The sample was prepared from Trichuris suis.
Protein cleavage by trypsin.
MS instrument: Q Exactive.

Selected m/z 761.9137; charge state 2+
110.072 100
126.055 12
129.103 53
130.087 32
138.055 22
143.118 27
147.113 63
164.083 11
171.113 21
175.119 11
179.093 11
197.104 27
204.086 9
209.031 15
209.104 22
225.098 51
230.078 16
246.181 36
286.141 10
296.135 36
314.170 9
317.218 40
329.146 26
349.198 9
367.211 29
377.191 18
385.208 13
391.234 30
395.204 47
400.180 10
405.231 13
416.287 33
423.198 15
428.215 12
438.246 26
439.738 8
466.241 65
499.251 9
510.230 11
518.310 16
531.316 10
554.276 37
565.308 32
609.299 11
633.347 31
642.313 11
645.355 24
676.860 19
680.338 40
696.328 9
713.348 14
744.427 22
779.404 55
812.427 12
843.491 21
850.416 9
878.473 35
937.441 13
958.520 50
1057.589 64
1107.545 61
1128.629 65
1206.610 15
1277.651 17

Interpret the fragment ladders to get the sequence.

The precursor sits at m/z 761.9137 with charge 2+, so the neutral mass is 1521.813 Da.

y ladder, starting at 19.018 for water plus a proton, read from the C-terminus:
y1 147.113: +128.095 = K
y2 246.181: +99.068 = V
y3 317.218: +71.037 = A
y4 416.287: +99.069 = V
y5 531.316: +115.029 = D
y6 645.355: +114.039 = N
y7 744.427: +99.072 = V
y8 843.491: +99.064 = V
y9 958.520: +115.029 = D
y10 1057.589: +99.069 = V
y11 1128.629: +71.040 = A
From the final y ion to the whole peptide (MH+): 394.19 = unidentified residues

b ladder as read from the N-terminus, with a proton (1.007) as the base:
b2 171.113: +170.106 = a gap (could be A + V, or G + L/I, in either order)
b4 395.204: +224.091 = a gap (could be H + S, in either order)
b5 466.241: +71.037 = A
b6 565.308: +99.067 = V
b7 680.338: +115.030 = D
b8 779.404: +99.066 = V
b9 878.473: +99.069 = V
b11 1107.545: +229.072 = a gap (could be D + N, in either order)
b12 1206.610: +99.065 = V
b13 1277.651: +71.041 = A
Gap between the last b ion and the whole peptide (MH+, less water): 227.16 = a gap (could be K + V, in either order)

What the steps support is {170.106}{224.091}AVDVVNDVAVK; they leave the rest open.

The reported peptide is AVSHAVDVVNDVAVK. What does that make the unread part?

AV weighs 170.106, for the gap of 170.106.
SH weighs 224.091, for the gap of 224.091.
Peptide mass: 1521.815 Da (calculated).

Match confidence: high, 99%
Assigned peaks:
110.072: Imm-H
129.103: y1-H2O
130.087: y1-NH3
143.118: a2
147.113: y1
171.113: b2
197.104: int. SH-CO
209.104: int. HA
225.098: int. SH
230.078: int. ND
246.181: y2
286.141: int. AVD
296.135: int. SHA
314.170: int. VDV
317.218: y3
329.146: int. VND
367.211: a4
377.191: b4-H2O
385.208: int. AVDV
395.204: b4
400.180: int. NDVA
416.287: y4
423.198: int. HAVD
428.215: int. DVVN
438.246: a5
439.738: b9^2
466.241: b5
531.316: y5
554.276: b11^2
565.308: b6
633.347: y12^2
645.355: y6
676.860: y13^2
680.338: b7
744.427: y7
779.404: b8
843.491: y8
878.473: b9
958.520: y9
1057.589: y10
1107.545: b11
1128.629: y11
1206.610: b12
1277.651: b13